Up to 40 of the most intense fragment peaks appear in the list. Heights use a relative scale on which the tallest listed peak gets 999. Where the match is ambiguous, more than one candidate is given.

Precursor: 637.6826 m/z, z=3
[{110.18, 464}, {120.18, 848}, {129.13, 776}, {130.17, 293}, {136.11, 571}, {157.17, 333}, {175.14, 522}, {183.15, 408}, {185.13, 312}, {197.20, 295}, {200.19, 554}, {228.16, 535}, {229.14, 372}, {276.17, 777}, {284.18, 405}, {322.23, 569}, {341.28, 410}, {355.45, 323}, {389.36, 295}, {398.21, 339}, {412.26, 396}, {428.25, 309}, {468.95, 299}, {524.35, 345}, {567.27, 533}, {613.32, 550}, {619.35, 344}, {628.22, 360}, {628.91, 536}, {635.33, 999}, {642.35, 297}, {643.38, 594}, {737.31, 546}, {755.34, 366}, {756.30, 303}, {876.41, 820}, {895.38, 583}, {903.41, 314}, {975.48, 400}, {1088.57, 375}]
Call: (ac)-SQGIANPILVGAIPFDTR
Estimated confidence: good
PTMs: acetylation on the N-terminus; Theoretical neutral mass: 1910.0262 Da; Explained intensity: 32%; Bonds covered: 8 of 17; Observed mass: 1910.026 Da; Order taken from the database: S1-I4, A5-N6, P7-I8, G11-I13, P14-D16
Fragment assignments: [(120.18, "imm F"), (175.14, "y1"), (276.17, "y2"), (428.25, "b4"), (468.95, "b9(2+)"), (613.32, "b6"), (635.33, "y5"), (876.41, "y8"), (975.48, "y9"), (1088.57, "y10")]

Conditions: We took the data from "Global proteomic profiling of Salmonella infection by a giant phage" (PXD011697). organism=Salmonella phage SPN3US. Cells pelleted, boiled in SDS buffer, separated on 12% SDS-PAGE, each lane cut into six slices, reduced (TCEP), alkylated (iodoacetamide), trypsin digested in gel; HPLC-ESI-MS/MS on Orbitrap Fusion Lumos. Sample conditions: material: cells; medium: M9CA medium with glucose. Proteolysis was carried out with trypsin. The experiment used Orbitrap Fusion Lumos as its mass spectrometer. Expect fragment mass errors of up to 0.5 m/z.